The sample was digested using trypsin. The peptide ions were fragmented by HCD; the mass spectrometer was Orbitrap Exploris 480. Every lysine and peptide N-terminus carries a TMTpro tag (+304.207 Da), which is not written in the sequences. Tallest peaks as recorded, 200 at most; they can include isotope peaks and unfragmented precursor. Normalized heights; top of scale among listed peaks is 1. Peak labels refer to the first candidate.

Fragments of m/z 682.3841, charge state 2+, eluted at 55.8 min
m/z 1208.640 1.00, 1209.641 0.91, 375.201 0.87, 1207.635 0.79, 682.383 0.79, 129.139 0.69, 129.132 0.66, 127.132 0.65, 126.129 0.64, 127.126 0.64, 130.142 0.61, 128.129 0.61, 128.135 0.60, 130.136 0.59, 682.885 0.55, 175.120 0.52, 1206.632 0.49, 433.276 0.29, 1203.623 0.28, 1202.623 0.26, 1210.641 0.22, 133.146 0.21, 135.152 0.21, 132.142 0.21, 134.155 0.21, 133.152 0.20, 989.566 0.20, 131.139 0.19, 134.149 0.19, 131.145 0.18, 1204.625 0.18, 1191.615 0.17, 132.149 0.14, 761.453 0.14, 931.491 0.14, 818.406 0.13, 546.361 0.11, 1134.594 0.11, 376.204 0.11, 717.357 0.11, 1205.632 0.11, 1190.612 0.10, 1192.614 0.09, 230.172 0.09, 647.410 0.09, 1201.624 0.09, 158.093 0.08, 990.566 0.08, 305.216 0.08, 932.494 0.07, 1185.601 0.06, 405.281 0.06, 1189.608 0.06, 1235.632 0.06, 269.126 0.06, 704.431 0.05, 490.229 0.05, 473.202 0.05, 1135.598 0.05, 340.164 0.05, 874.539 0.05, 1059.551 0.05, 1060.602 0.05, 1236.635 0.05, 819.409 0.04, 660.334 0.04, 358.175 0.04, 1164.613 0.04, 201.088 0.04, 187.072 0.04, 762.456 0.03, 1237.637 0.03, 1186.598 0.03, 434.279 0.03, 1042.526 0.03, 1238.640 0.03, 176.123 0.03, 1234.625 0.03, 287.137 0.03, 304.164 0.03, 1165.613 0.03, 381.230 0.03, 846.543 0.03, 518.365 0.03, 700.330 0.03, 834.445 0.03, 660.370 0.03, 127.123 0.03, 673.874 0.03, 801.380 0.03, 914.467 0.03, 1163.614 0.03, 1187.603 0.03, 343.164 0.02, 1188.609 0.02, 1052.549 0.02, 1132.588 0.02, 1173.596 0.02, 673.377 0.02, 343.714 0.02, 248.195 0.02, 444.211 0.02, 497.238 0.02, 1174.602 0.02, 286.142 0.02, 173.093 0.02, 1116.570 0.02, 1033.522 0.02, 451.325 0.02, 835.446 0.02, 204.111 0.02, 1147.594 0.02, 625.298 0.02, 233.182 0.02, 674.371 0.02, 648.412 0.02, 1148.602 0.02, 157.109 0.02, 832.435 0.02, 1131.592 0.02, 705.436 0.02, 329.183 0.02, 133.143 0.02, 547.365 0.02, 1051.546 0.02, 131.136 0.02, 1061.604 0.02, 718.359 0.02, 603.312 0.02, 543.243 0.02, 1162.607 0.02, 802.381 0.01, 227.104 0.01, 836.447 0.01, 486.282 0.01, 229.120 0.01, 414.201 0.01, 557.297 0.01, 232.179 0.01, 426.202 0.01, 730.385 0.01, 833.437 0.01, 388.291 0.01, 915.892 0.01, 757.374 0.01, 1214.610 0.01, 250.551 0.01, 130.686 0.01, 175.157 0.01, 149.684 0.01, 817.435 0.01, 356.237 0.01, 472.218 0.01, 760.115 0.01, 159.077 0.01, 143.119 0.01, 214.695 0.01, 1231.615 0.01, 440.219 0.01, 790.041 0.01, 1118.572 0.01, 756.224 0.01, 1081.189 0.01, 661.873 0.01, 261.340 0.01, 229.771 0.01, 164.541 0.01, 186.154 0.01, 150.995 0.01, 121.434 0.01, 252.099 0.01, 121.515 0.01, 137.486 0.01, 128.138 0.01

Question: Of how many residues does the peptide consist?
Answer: 10 residues.

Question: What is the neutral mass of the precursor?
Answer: 1362.754 Da, which is the difference m/z − 1.00728 multiplied by 2.

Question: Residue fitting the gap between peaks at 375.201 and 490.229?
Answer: They sit 115.028 apart, and that matches aspartate (D) (residue mass 115.027).

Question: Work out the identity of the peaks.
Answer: 175.120 is y1, 304.164 is y2, 375.201 is y3, 490.229 is y4, 603.312 is y5, 660.334 is y6, 717.357 is y7, 818.406 is y8, 931.491 is y9, 433.276 is b1, 546.361 is b2, 647.410 is b3, 704.431 is b4, 761.453 is b5, 874.539 is b6, 989.566 is b7, 1060.602 is b8, 157.109 is y1-H2O, 158.093 is y1-NH3, 287.137 is y2-NH3, 358.175 is y3-NH3, 472.218 is y4-H2O, 473.202 is y4-NH3, 700.330 is y7-NH3, 801.380 is y8-NH3, 914.467 is y9-NH3, 405.281 is a1, 518.365 is a2, 846.543 is a6, 673.377 is parent-H2O^2, 673.874 is parent-NH3^2, 682.383 is parent^2, 159.077 is TG internal, 173.093 is AE-CO internal, 187.072 is DA internal, 201.088 is AE internal, 229.120 is LD internal, 286.142 is GLD internal, 329.183 is LTGG internal, 343.164 is GGLD internal, 305.216 is tag ion, 126.129 is reporter ion, 127.123 is reporter ion, 127.126 is reporter ion, 127.132 is reporter ion, 128.129 is reporter ion, 128.135 is reporter ion, 128.138 is reporter ion, 129.132 is reporter ion, 129.139 is reporter ion, 130.136 is reporter ion, 130.142 is reporter ion, 131.136 is reporter ion, 131.139 is reporter ion, 131.145 is reporter ion, 132.142 is reporter ion, 132.149 is reporter ion, 133.143 is reporter ion, 133.146 is reporter ion, 133.152 is reporter ion, 134.149 is reporter ion, 134.155 is reporter ion, 135.152 is reporter ion, 176.123 is y1 isotope, 376.204 is y3 isotope, 434.279 is b1 isotope, 547.365 is b2 isotope, 648.412 is b3 isotope, 674.371 is parent-NH3^2 isotope, 682.885 is parent^2 isotope, 705.436 is b4 isotope, 718.359 is y7 isotope, 762.456 is b5 isotope, 802.381 is y8-NH3 isotope, 819.409 is y8 isotope, 932.494 is y9 isotope, 990.566 is b7 isotope, 1061.604 is b8 isotope

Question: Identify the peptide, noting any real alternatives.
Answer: QLTGGLDAER
Confidence: 0.99
Next best: none

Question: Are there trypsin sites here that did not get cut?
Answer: None were missed.